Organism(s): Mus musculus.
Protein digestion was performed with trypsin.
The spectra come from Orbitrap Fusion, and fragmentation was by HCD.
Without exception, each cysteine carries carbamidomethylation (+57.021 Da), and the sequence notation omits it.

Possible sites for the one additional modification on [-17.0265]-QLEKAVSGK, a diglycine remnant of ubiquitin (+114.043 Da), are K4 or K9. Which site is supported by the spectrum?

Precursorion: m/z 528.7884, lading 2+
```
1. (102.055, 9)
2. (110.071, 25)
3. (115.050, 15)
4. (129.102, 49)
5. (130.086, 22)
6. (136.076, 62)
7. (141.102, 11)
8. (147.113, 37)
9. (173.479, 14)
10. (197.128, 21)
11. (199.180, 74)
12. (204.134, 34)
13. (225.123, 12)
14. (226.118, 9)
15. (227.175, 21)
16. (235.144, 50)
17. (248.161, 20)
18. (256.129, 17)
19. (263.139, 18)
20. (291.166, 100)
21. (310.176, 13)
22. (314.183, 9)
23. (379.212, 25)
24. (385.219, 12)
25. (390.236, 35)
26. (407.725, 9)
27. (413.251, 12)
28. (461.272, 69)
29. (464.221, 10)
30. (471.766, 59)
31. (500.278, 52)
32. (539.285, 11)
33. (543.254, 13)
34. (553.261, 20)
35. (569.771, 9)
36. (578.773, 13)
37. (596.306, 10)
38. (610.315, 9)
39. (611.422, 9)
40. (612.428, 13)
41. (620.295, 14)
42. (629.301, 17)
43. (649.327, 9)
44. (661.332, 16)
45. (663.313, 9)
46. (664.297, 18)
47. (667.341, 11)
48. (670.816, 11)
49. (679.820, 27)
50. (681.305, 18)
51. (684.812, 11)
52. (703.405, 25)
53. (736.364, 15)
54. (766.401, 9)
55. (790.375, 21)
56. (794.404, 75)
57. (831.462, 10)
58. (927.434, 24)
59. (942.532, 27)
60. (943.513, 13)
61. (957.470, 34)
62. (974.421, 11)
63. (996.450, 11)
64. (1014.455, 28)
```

y_1+ at 147.113, y_3+ at 291.166 and y_5+ at 461.272 will fit K4 but will not fit K9. The modification is assigned to K4: [-17.0265]-QLEK[+114.0429]AVSGK.

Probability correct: 0.99
Fragment ions: {"147.113": "y_1+", "204.134": "y_2+", "291.166": "y_3+", "390.236": "y_4+", "461.272": "y_5+", "703.405": "y_6+", "225.123": "b_2+", "596.306": "b_4+", "667.341": "b_5+", "129.102": "y_1-H2O+", "130.086": "y_1-NH3+", "407.725": "y_7-H2O++", "649.327": "b_5-H2O+", "197.128": "a_2+", "413.251": "K[+114.0429]AV internal", "102.055": "immonium E"}